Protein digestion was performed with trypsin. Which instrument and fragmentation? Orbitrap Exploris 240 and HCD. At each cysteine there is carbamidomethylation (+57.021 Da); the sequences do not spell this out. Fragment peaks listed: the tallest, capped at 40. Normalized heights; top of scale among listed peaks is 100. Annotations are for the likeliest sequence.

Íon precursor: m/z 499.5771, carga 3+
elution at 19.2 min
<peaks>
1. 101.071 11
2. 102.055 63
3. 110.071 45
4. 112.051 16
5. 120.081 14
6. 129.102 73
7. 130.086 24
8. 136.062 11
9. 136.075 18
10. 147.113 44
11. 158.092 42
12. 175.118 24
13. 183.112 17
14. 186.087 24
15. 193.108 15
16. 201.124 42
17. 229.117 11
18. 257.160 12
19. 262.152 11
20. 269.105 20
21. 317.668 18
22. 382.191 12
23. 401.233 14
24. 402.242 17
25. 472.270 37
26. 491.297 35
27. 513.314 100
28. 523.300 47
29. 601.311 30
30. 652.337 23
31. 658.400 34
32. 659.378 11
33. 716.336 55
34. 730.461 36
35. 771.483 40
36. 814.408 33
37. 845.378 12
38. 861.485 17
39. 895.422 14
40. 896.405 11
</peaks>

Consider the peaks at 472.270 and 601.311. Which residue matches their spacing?
The difference is 129.041, which corresponds to glutamate (E), residue mass 129.043.

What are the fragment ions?
147.113 -> y1; 523.300 -> y4; 262.152 -> y4 2+; 652.337 -> y5; 896.405 -> y7; 401.233 -> b3; 201.124 -> b3 2+; 472.270 -> b4; 601.311 -> b5; 716.336 -> b6; 845.378 -> b7; 129.102 -> y1-H2O; 130.086 -> y1-NH3; 317.668 -> y5-H2O 2+; 382.191 -> y6-H2O 2+; 102.055 -> Imm-E; 136.075 -> Imm-Y

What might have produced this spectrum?
RLMAEDEEGYRK, 99%

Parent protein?
SWI/SNF-related matrix-associated actin-dependent regulator of chromatin subfamily A member 2 (SMARCA2, P51531), residues 505 to 516 (other genes whose proteins hold it: 1).

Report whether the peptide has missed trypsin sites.
2, after R1 and R11.